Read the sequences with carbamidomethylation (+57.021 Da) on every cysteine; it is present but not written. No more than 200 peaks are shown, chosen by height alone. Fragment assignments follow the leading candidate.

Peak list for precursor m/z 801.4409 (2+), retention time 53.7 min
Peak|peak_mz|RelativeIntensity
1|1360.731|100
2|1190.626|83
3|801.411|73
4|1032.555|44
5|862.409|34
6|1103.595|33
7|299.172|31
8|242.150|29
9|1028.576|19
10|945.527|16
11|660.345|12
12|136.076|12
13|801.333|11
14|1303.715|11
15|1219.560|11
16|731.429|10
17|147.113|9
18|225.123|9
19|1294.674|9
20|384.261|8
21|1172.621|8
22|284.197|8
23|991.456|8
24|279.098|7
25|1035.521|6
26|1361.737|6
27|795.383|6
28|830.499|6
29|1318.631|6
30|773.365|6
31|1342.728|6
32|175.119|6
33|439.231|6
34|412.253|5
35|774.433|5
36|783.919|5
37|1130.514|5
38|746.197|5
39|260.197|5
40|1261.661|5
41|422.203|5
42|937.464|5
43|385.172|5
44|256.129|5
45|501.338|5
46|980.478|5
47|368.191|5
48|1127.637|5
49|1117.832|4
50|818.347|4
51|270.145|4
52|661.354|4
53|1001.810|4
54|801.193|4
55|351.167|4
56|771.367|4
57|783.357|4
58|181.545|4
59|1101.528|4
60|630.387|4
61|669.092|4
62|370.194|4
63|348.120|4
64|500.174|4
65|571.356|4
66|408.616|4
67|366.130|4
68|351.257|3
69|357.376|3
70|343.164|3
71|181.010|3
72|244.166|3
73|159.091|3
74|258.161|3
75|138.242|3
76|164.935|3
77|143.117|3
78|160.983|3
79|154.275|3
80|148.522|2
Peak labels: 147.11 [y1] | 260.20 [y2] | 501.34 [y4] | 630.39 [y5] | 731.43 [y6] | 830.50 [y7] | 945.53 [y8] | 1032.56 [y9] | 1103.60 [y10] | 1190.63 [y11] | 1303.72 [y12] | 1360.73 [y13] | 242.15 [b2] | 299.17 [b3] | 412.25 [b4] | 1172.62 [y11-18] | 1342.73 [y13-18] | 225.12 [b2-17] | 384.26 [a4] | 1361.74 [y13 M+1]
Shortlist:
- LQGLSASDVTEQIIK, probability 99%
Modified residues: none; Formula: C69H120N18O25; Error: +0.0 ppm; Intensity explained: 51%; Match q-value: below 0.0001; From protein: Methyl-CpG-binding domain protein 2 (MBD2, Q9UBB5); Protein positions: 287-301
Looks chimeric with: AVLVDLEPGTMDSVR, charge 2, m/z 801.41; its peaks: 175.12 [y1] | 284.20 [b3] | 862.41 [y8] | 991.46 [y9] | 1219.56 [y11] | 1318.63 [y12]

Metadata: The sample is from Homo sapiens. Sample conditions: strain: JVM2; material: nuclear protein extract; genotype: BioID2 only (control); treatment: doxycycline 0.1 ug/mL and biotin 50 uM; time: 24 h; extract: streptavidin pull-down of biotinylated proteins. enzyme=trypsin. The peptide ions were fragmented by HCD; the mass spectrometer was Orbitrap Fusion Lumos.